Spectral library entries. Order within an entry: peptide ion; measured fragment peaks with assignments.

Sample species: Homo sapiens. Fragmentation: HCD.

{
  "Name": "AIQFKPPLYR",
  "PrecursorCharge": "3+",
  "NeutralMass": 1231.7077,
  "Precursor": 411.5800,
  "m_z": [114.092, 120.082, 129.103, 136.076, 147.114, 157.134, 158.093, 173.129, 175.120, 181.135, 183.150, 185.129, 186.092, 195.114, 206.094, 211.146, 230.130, 231.113, 248.140, 258.125, 274.665, 276.138, 276.172, 278.151, 294.183, 295.013, 305.993, 308.199, 313.189, 321.157, 323.191, 327.079, 338.183, 344.199, 369.127, 374.209, 378.728, 386.220, 418.211, 443.268, 451.268, 471.262, 484.257, 488.286, 489.274, 515.797, 522.302, 531.296, 548.322, 585.340, 611.323, 627.364, 628.350, 645.375, 756.449, 773.470, 920.539],
  "height": [1, 7, 50, 4, 1, 58, 2, 2, 11, 1, 2, 8, 3, 2, 1, 3, 35, 8, 5, 19, 4, 1, 4, 2, 2, 3, 3, 3, 2, 2, 11, 7, 9, 2, 3, 1, 1, 4, 1, 2, 6, 5, 6, 3, 6, 6, 2, 3, 29, 7, 2, 5, 7, 100, 2, 15, 2],
  "annotation": ["", "imm. F", "", "imm. Y", "", "a2", "y1-NH3", "", "y1", "", "int. PL-CO", "b2", "", "int. PP", "", "int. PL", "", "", "int. QF-CO", "", "y4++", "int. QF", "int. FK", "", "", "", "", "int. PPL", "b3", "y2-NH3", "y5++", "", "y2", "", "", "int. PLY", "y6-NH3++", "", "", "", "y3", "int. PPLY", "", "", "", "", "", "y4-NH3", "y4", "", "", "", "y5-NH3", "y5", "y6-NH3", "y6", "y7"]
}
Posterior probability: 0.99

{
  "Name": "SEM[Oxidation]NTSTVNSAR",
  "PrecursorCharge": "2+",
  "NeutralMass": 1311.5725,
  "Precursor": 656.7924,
  "m_z": [129.102, 130.086, 136.075, 147.113, 154.049, 171.076, 175.119, 181.061, 189.087, 195.076, 198.087, 213.086, 215.139, 216.098, 217.064, 217.081, 231.097, 239.150, 240.133, 241.081, 242.113, 243.134, 245.058, 246.156, 249.159, 257.160, 258.107, 258.144, 259.074, 262.085, 263.069, 275.171, 277.085, 277.155, 282.108, 299.135, 300.117, 317.181, 328.095, 333.188, 345.123, 346.106, 355.162, 363.132, 364.117, 369.139, 373.118, 386.203, 400.207, 414.233, 415.237, 430.202, 433.140, 447.230, 471.254, 472.258, 485.270, 499.241, 508.244, 510.240, 528.253, 532.309, 540.247, 546.298, 551.266, 559.292, 562.285, 579.214, 607.256, 615.793, 616.280, 623.806, 630.325, 638.340, 647.346, 696.360, 698.364, 716.367, 734.323, 734.378, 777.407, 791.411, 817.415, 832.453, 835.362, 835.425, 890.506, 931.459, 932.460, 949.390, 949.487, 969.546, 987.556, 988.507, 1015.480, 1026.558, 1032.506, 1079.495, 1096.508, 1177.598],
  "height": [29, 4, 45, 6, 3, 5, 18, 5, 21, 4, 6, 4, 3, 7, 6, 23, 3, 4, 7, 3, 3, 4, 4, 8, 30, 5, 4, 5, 3, 23, 4, 6, 5, 7, 4, 4, 7, 6, 6, 17, 4, 5, 3, 8, 13, 6, 4, 4, 4, 12, 15, 6, 4, 33, 6, 14, 3, 4, 6, 4, 5, 5, 3, 30, 5, 9, 5, 4, 3, 4, 7, 4, 3, 5, 43, 4, 5, 9, 7, 100, 6, 3, 13, 6, 4, 50, 4, 14, 21, 6, 62, 5, 10, 3, 8, 3, 15, 3, 7, 4],
  "annotation": ["", "", "", "", "", "", "y1", "", "a2", "", "int. NT-H2O", "", "", "int. NT", "", "b2", "", "", "", "", "", "", "", "y2", "", "", "", "", "int. EM[Oxidation]-H2O", "int. M[Oxidation]N", "", "", "int. EM[Oxidation]", "", "", "", "b3-CH4SO", "", "", "y3", "int. M[Oxidation]NT-H2O", "b3-H2O", "", "int. M[Oxidation]NT", "b3", "", "", "", "", "", "", "y4-NH3", "", "y4", "", "", "", "", "", "", "", "", "y10-NH3++", "y5", "", "", "", "", "", "", "", "", "y6-NH3", "", "y6", "", "", "y7-H2O", "", "y7", "", "", "y8-H2O", "", "", "y8", "", "y9-H2O", "", "", "", "", "", "", "", "", "y10-CH4SO", "", "y10", ""]
}
Posterior probability: 0.99

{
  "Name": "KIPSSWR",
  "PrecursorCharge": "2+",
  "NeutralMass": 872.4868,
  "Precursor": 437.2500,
  "m_z": [120.081, 129.102, 175.119, 197.165, 214.191, 224.176, 225.159, 242.186, 316.661, 448.230, 535.262, 614.304, 615.293, 632.315, 745.398],
  "height": [2, 52, 3, 6, 1, 3, 1, 6, 14, 2, 6, 2, 4, 100, 6],
  "annotation": ["", "", "y1", "", "a2", "b2-H2O", "b2-NH3", "b2", "y5++", "y3", "y4", "y5-H2O", "y5-NH3", "y5", "y6"]
}
Posterior probability: 0.99

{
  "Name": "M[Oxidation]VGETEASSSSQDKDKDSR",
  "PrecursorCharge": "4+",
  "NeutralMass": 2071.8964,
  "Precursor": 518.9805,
  "m_z": [129.066, 129.102, 130.049, 130.086, 131.082, 141.066, 142.122, 147.076, 147.113, 152.107, 155.118, 159.076, 169.134, 171.077, 175.071, 175.119, 185.165, 187.071, 187.144, 189.087, 197.129, 203.103, 213.087, 215.139, 217.082, 219.116, 226.118, 240.134, 244.092, 244.129, 247.111, 262.151, 270.109, 284.161, 288.120, 292.105, 304.134, 320.099, 323.132, 323.209, 374.702, 375.117, 377.177, 397.174, 402.185, 433.174, 443.706, 452.216, 462.240, 484.597, 487.236, 492.928, 496.243, 498.604, 499.278, 504.608, 505.272, 516.210, 526.220, 534.223, 539.759, 546.293, 574.277, 580.264, 583.275, 599.267, 605.300, 609.280, 618.292, 620.299, 626.791, 643.792, 645.252, 652.799, 661.811, 662.771, 663.264, 670.306, 671.776, 696.828, 697.319, 705.826, 717.330, 734.343, 748.393, 759.460, 770.863, 803.370, 813.400, 820.884, 821.313, 821.389, 822.377, 823.394, 863.422, 864.443, 886.414, 904.423, 922.442, 1078.535],
  "height": [7, 32, 10, 6, 5, 5, 10, 8, 8, 5, 9, 11, 4, 4, 8, 19, 8, 7, 32, 8, 7, 7, 4, 18, 7, 36, 6, 5, 6, 4, 21, 100, 5, 6, 4, 4, 6, 6, 6, 5, 5, 4, 8, 5, 6, 7, 4, 5, 4, 23, 7, 7, 7, 8, 5, 32, 17, 16, 4, 13, 25, 5, 5, 5, 37, 8, 28, 5, 4, 15, 27, 6, 10, 4, 5, 5, 16, 47, 5, 4, 6, 25, 4, 16, 13, 4, 5, 6, 4, 4, 7, 69, 34, 6, 13, 5, 5, 8, 18, 4],
  "annotation": ["", "", "", "", "int. AS-CO", "int. AS-H2O", "", "int. SS-CO", "", "", "", "int. AS", "", "", "int. SS", "y1", "", "int. GE", "", "", "", "", "", "", "", "a2", "", "b3-CH4SO", "int. QD", "int. DK", "b2", "y2", "int. GET-H2O", "", "int. GET", "", "b3", "", "", "", "y6++", "", "y3", "", "", "b4", "", "", "", "", "y8-H2O++", "", "y8++", "", "", "", "y4", "b5-H2O", "", "b5", "y9++", "", "", "", "y10++", "b6-CH4SO", "", "", "", "y5", "y11++", "", "b6-H2O", "", "", "", "b6", "y12++", "", "", "y13-NH3++", "y13++", "", "", "y6", "", "", "", "", "", "", "", "", "", "y7", "", "", "", "", ""]
}
Posterior probability: 0.99

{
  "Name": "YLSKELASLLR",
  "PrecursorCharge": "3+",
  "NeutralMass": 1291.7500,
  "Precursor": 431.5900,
  "m_z": [110.071, 116.071, 119.049, 120.081, 129.102, 133.086, 136.075, 147.044, 158.092, 167.055, 173.128, 175.118, 195.113, 198.122, 199.107, 201.124, 208.953, 210.950, 215.139, 216.134, 223.155, 233.164, 240.134, 249.159, 251.150, 271.176, 277.154, 285.134, 288.202, 320.920, 327.166, 345.175, 353.709, 359.028, 360.029, 361.025, 398.215, 401.287, 413.078, 413.301, 417.185, 440.249, 454.243, 456.780, 458.259, 465.290, 488.318, 499.804, 501.299, 508.806, 529.300, 530.269, 545.290, 559.356, 565.349, 601.311, 621.324, 660.315, 661.317, 672.438, 730.333, 731.350, 734.412, 748.374, 783.468, 801.480],
  "height": [10, 2, 6, 16, 42, 2, 100, 4, 2, 2, 6, 17, 1, 3, 2, 4, 11, 6, 2, 15, 2, 8, 2, 34, 3, 4, 5, 7, 12, 2, 4, 5, 1, 2, 3, 16, 4, 8, 2, 11, 3, 2, 2, 2, 4, 5, 28, 2, 1, 8, 2, 3, 2, 19, 3, 3, 3, 1, 1, 18, 3, 2, 2, 3, 4, 26],
  "annotation": ["", "", "", "", "", "", "imm. Y", "", "y1-NH3", "", "int. LS-CO", "y1", "", "int. SK-H2O", "", "int. LS", "", "", "", "int. SK", "", "", "", "a2", "", "y2-NH3", "b2", "", "y2", "", "int. SKE-H2O", "int. SKE", "", "", "", "", "", "y3", "", "", "", "", "", "y8-NH3++", "int. LSKE", "y8++", "y4", "y9-H2O++", "", "y9++", "", "", "", "y5", "y10++", "", "b5", "", "", "y6", "", "", "b6", "", "y7-H2O", "y7"]
}
Posterior probability: 0.99

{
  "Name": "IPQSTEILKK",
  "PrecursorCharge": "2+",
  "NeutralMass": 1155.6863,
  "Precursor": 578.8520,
  "m_z": [129.102, 130.087, 136.076, 147.113, 167.056, 175.119, 183.150, 198.124, 211.144, 226.118, 239.095, 275.207, 285.009, 299.062, 355.069, 356.070, 357.067, 375.100, 388.294, 413.206, 454.971, 458.262, 464.778, 465.272, 466.168, 473.783, 501.380, 504.791, 513.302, 522.309, 543.243, 569.844, 583.334, 656.329, 708.601, 714.373, 731.471, 741.414, 769.405, 783.476, 804.418, 818.498, 882.514, 897.509, 915.523, 929.529, 946.559, 1010.597, 1043.611],
  "height": [13, 4, 1, 7, 1, 2, 5, 1, 4, 8, 2, 4, 3, 3, 7, 10, 7, 2, 2, 3, 1, 2, 3, 5, 1, 3, 2, 7, 6, 100, 3, 3, 3, 5, 1, 3, 3, 1, 5, 4, 1, 18, 4, 1, 1, 6, 14, 3, 9],
  "annotation": ["y1-H2O", "y1-NH3", "", "y1", "", "", "a2", "int. PQ-CO", "b2", "int. PQ", "", "y2", "", "", "", "", "", "", "y3", "", "", "", "y8-H2O++", "y8-NH3++", "", "y8++", "y4", "", "y9-H2O++", "y9++", "int. PQSTE", "precursor-H2O++", "", "b6", "", "", "y6", "a7", "b7", "", "", "y7", "", "", "", "y8-NH3", "y8", "b9", "y9"]
}
Posterior probability: 0.99